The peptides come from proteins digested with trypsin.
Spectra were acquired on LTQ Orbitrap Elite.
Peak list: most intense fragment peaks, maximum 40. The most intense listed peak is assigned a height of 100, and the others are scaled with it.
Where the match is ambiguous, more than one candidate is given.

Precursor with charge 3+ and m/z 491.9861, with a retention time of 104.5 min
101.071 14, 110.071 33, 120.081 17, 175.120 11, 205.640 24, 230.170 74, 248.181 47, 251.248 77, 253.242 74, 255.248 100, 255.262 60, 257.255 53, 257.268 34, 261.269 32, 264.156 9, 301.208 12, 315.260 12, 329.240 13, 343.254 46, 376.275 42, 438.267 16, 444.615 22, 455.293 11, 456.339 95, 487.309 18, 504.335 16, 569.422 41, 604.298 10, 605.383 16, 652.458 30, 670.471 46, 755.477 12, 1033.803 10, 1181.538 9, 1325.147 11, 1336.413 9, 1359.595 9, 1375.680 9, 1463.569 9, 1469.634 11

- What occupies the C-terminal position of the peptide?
  Residue: lysine (K).

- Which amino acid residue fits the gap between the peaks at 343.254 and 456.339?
  A gap of 113.085 fits leucine or isoleucine (L/I), residue mass 113.084.

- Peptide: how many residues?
  It has 9 residues.

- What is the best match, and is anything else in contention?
  - [TMT6plex]-LLITAQTQK[TMT6plex] | 99%

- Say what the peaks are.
  - b2, 456.34
- whole tag, 230.17
- b1, 343.25
- b4, 670.47
- y1, 376.28
- b3, 569.42
- b4-H2O, 652.46
- y2-NH3, 487.31
- y3, 605.38
- y2, 504.34
- Q immonium, 101.07
- a1, 315.26

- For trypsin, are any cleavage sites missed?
  No site was missed.

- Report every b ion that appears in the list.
  b1, b2, b3 and b4.

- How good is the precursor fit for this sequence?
  Calculated m/z: 491.9850; error: +2.2 ppm.